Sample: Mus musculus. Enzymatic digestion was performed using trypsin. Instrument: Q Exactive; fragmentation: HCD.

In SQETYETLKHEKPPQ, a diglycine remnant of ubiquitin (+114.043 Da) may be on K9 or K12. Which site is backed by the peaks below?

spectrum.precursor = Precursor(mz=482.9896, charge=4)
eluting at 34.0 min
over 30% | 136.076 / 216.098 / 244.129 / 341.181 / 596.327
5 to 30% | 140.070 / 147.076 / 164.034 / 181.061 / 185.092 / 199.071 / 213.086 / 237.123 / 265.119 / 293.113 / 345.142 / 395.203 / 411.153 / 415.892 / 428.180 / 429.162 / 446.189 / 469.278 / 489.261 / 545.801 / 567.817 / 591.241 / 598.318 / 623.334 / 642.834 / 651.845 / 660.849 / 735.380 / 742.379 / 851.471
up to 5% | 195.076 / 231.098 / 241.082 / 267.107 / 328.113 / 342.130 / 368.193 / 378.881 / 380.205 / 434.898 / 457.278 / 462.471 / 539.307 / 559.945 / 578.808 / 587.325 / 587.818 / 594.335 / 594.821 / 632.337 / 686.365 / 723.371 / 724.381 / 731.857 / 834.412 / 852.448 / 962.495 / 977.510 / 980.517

Take y4 at 469.278, y5 at 598.318 and y6 at 735.380: this evidence fits K9 and not K12. Assigned site K9: SQETYETLK(gg)HEKPPQ.

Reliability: confident, 99%
Explained peaks: {"147.076": "y1", "244.129": "y2", "341.181": "y3", "469.278": "y4", "598.318": "y5", "735.380": "y6", "368.193": "y6 2+", "977.510": "y7", "489.261": "y7 2+", "545.801": "y8 2+", "596.327": "y9 2+", "660.849": "y10 2+", "742.379": "y11 2+", "216.098": "b2", "345.142": "b3", "446.189": "b4", "587.325": "y9-H2O 2+", "587.818": "y9-NH3 2+", "651.845": "y10-H2O 2+", "199.071": "b2-NH3", "328.113": "b3-NH3", "428.180": "b4-H2O", "429.162": "b4-NH3", "591.241": "b5-H2O", "834.412": "b13-H2O 2+", "213.086": "int ET-H2O", "231.098": "int ET", "237.123": "int TY-CO", "265.119": "int TY", "267.107": "int HE", "293.113": "int YE", "380.205": "int K(gg)H", "395.203": "int HEK", "457.278": "int TLK(gg)", "594.335": "int TLK(gg)H", "136.076": "immonium Y"}